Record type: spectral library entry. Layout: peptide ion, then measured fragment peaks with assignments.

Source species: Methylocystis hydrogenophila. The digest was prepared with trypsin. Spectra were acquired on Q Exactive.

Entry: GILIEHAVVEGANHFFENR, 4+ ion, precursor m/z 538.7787
- (1319.619, 20) = y11+
- (1220.543, 23) = y10+
- (1091.504, 28) = y9+
- (963.440, 21) = y7+
- (878.918, 15)
- (849.396, 31) = y6+
- (813.893, 23) = y14++
- (764.413, 25)
- (745.362, 63) = y13++
- (712.342, 100) = y5+
- (709.845, 45) = y12++
- (663.382, 22) = b6+
- (661.332, 50) = y17+++
- (660.310, 58) = y11++
- (655.997, 15)
- (623.640, 22) = y16+++
- (617.345, 41)
- (610.776, 37) = y10++
- (601.770, 17) = y10-H2O++
- (585.945, 18) = y15+++
- (580.276, 26)
- (579.940, 19)
- (565.271, 72) = y4+
- (564.314, 26)
- (546.254, 51) = y9++
- (542.931, 60) = y14+++
- (530.774, 41)
- (425.204, 35) = y6++
- (419.202, 15)
- (418.205, 15) = y3+
- (380.196, 18) = internal-IEH
- (338.146, 30) = internal-EHA
- (289.162, 51) = y2+
- (267.109, 35) = internal-EH
- (249.098, 23) = internal-EH-H2O
- (227.176, 20) = internal-IL
- (209.104, 26) = internal-HA
- (199.181, 56) = internal-IL-CO
- (175.119, 20) = y1+
- (171.113, 49) = b2+
Posterior probability: 99%

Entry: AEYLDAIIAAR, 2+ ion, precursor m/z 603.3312
- (1005.571, 14) = y9+
- (991.521, 6)
- (961.535, 40)
- (848.451, 27)
- (842.508, 15) = y8+
- (777.411, 11)
- (759.404, 8)
- (729.425, 32) = y7+
- (714.382, 5)
- (648.371, 37)
- (614.398, 14) = y6+
- (543.360, 8) = y5+
- (430.277, 9) = y4+
- (404.252, 6)
- (401.218, 5)
- (373.221, 7)
- (364.150, 10) = b3+
- (358.216, 8)
- (317.192, 5) = y3+
- (271.141, 5)
- (249.160, 9)
- (248.160, 5)
- (245.132, 42)
- (217.137, 100)
- (214.119, 7)
- (201.087, 22) = b2+
- (199.180, 4)
- (186.124, 10)
- (185.128, 9)
- (175.119, 10) = y1+
- (173.092, 14) = a2+
- (172.115, 19)
- (157.133, 7)
- (155.081, 5)
- (136.076, 37) = Imm-Y
- (129.102, 5)
- (120.081, 13)
- (104.053, 14)
- (102.055, 5) = Imm-E
- (86.097, 37) = Imm-L/I
Posterior probability: 99%

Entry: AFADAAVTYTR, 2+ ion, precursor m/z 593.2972
- (967.484, 69) = y9+
- (942.497, 13)
- (896.447, 49) = y8+
- (845.443, 8)
- (838.926, 7)
- (781.422, 37) = y7+
- (710.383, 41) = y6+
- (639.347, 35) = y5+
- (585.250, 5)
- (540.278, 32) = y4+
- (500.764, 6)
- (476.214, 6) = b5+
- (471.753, 29)
- (471.254, 8)
- (439.230, 7) = y3+
- (431.193, 5)
- (405.177, 9) = b4+
- (357.250, 10)
- (355.070, 8)
- (334.139, 7) = internal-FAD
- (329.145, 10) = internal-ADAA
- (304.161, 12)
- (290.150, 8) = b3+
- (284.124, 6)
- (258.109, 13) = internal-ADA
- (243.133, 6)
- (219.113, 69) = b2+
- (215.139, 13)
- (200.103, 9)
- (191.118, 100) = a2+
- (187.072, 6) = internal-AD
- (183.076, 6)
- (175.119, 13) = y1+
- (147.113, 11)
- (136.076, 9) = Imm-Y
- (129.102, 13)
- (120.081, 70) = Imm-F
- (110.072, 17)
- (86.097, 32)
- (84.081, 8)
Posterior probability: 99%

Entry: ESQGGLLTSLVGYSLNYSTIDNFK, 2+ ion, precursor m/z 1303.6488
- (2036.051, 27)
- (2035.031, 18) = y18+
- (1921.953, 38) = y17+
- (1839.943, 31)
- (1821.935, 33)
- (1820.900, 32) = y16+
- (1738.908, 22)
- (1733.881, 22) = y15+
- (1625.811, 48)
- (1620.799, 42) = y14+
- (1521.725, 100) = y13+
- (1512.720, 58)
- (1464.702, 24) = y12+
- (1398.688, 33)
- (1397.669, 31)
- (1396.848, 15)
- (1301.634, 49) = y11+
- (1253.635, 17)
- (1214.600, 15) = y10+
- (1101.506, 20) = y9+
- (1053.510, 25)
- (987.484, 23) = y8+
- (968.505, 17) = b10-H2O+
- (938.488, 24)
- (889.435, 17)
- (855.422, 17) = b9-H2O+
- (824.411, 32) = y7+
- (768.386, 14) = b8-H2O+
- (696.367, 19)
- (667.342, 25) = b7-H2O+
- (636.335, 19) = y5+
- (572.267, 15) = b6+
- (554.259, 29) = b6-H2O+
- (523.252, 65) = y4+
- (441.172, 24) = b5-H2O+
- (432.258, 21)
- (408.227, 19) = y3+
- (298.175, 15)
- (294.181, 15) = y2+
- (235.107, 14)
Posterior probability: 99%

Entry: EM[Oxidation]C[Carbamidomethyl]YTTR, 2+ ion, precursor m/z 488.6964
- (726.379, 50)
- (715.385, 11)
- (700.308, 100) = y5+
- (589.320, 18)
- (540.280, 45) = y4+
- (471.245, 11)
- (465.251, 17)
- (447.693, 13)
- (432.222, 33)
- (419.107, 18) = b3-H2O+
- (388.209, 20)
- (377.213, 55) = y3+
- (328.096, 10)
- (276.166, 18) = y2+
- (262.140, 45)
- (259.074, 30) = b2-H2O+
- (251.150, 74)
- (234.124, 18)
- (223.155, 24)
- (213.087, 13) = b2-CH4SO+
- (196.060, 24)
- (195.076, 49)
- (175.119, 29) = y1+
- (167.082, 35)
- (166.061, 30)
- (147.113, 47)
- (136.076, 12) = Imm-Y
- (133.043, 33) = Imm-C(cam)
- (131.081, 11)
- (130.086, 23)
- (129.102, 69)
- (110.072, 48)
- (105.066, 11)
- (102.055, 14) = a1+
- (86.097, 53)
- (84.081, 55)
- (84.045, 18) = Imm-E-H2O
- (72.081, 36)
- (70.066, 31)
- (69.202, 14)
Posterior probability: 99%